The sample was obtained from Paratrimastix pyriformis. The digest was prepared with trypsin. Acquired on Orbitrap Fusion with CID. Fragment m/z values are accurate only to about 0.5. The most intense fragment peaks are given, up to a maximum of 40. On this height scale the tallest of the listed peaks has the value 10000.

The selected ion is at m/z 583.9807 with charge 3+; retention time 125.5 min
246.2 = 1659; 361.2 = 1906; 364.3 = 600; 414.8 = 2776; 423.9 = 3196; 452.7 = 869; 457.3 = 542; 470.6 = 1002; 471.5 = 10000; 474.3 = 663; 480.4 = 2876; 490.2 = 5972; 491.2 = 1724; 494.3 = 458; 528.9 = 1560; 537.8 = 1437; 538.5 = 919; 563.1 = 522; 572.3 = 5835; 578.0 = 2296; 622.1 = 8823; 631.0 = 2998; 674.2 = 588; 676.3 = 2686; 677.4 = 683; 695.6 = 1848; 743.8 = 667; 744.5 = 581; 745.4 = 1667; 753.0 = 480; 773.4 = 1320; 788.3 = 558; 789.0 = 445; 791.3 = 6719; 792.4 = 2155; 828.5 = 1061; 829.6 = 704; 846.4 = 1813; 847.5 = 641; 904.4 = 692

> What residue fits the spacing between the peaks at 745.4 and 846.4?
gap=101.0; residue=threonine (T); residue mass=101.0

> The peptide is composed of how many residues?
14 residues in total.

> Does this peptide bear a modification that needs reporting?
Yes, specifically a TMT 6/10/11-plex tag on the N-terminus.

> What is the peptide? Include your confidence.
[TMT6plex]-MLLSATLDSVEDAR
Match confidence: near certain, 99%

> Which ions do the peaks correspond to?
{"246.2": "y2", "361.2": "y3 or b1", "423.9": "b6(2+)", "452.7": "y8(2+)", "471.5": "b7-H2O(2+)", "474.3": "b2", "480.4": "b7(2+)", "490.2": "y4", "491.2": "y4 isotope", "494.3": "y9-H2O(2+)", "528.9": "b8-H2O(2+)", "537.8": "b8(2+)", "572.3": "b9-H2O(2+) or y5-NH3", "578.0": "parent-H2O(3+)", "622.1": "b10-H2O(2+)", "631.0": "b10(2+)", "676.3": "y6", "677.4": "y6 isotope", "695.6": "b11(2+) or y13(2+)", "743.8": "b12-H2O(2+)", "745.4": "b5", "753.0": "b12(2+)", "773.4": "y7-H2O", "788.3": "b13(2+)", "791.3": "y7", "792.4": "y7 isotope", "828.5": "b6-H2O", "829.6": "b6-H2O isotope", "846.4": "b6", "847.5": "b6 isotope", "904.4": "y8"}

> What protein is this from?
RNA helicase (PAPYR_24, A0ABQ8UVD2), residues 293 to 306.

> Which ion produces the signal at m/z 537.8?
At m/z 537.8 the ion is b8(2+), which denotes the first 8 residues (MLLSATLD), charge 2+.